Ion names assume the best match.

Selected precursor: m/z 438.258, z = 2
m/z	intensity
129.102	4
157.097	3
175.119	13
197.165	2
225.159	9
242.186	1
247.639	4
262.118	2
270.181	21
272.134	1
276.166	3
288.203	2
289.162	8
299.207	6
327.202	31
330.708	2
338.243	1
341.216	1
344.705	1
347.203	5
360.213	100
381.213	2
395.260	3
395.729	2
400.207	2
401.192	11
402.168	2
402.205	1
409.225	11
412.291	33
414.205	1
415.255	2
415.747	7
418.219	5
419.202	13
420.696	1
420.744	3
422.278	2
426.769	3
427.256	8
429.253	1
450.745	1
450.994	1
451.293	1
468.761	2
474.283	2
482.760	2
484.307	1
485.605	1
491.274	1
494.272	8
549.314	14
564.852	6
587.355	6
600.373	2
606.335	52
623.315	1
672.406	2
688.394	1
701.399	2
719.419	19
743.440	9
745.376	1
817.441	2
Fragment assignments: 175.119 [y1]; 289.162 [y2]; 549.314 [y4]; 606.335 [y5]; 719.419 [y6]; 360.213 [y6²⁺]; 157.097 [b2]; 270.181 [b3]; 327.202 [b4]; 587.355 [b6]; 701.399 [b7]; 272.134 [y2-NH3]; 418.219 [y3-H2O]; 419.202 [y3-NH3]; 422.278 [b5-H2O]; 129.102 [a2]; 242.186 [a3]; 299.207 [a4]; 429.253 [p-H2O²⁺]; 262.118 [internal FN]
Call: GVIGIFNR - almost certain, 98%
Formula: C40H66N12O10
Bonds covered: 5 of 7
Neutral mass: 874.501 Da

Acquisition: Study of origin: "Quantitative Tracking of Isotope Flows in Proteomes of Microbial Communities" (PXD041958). Recorded for this sample: organism: acid mine drainage microbial community; material: biofilm; time: time point 0; setting: laboratory bioreactor, 40 °C, aerobic. Protease for the digest: trypsin. Recorded with CID fragmentation (instrument: LTQ Orbitrap Velos).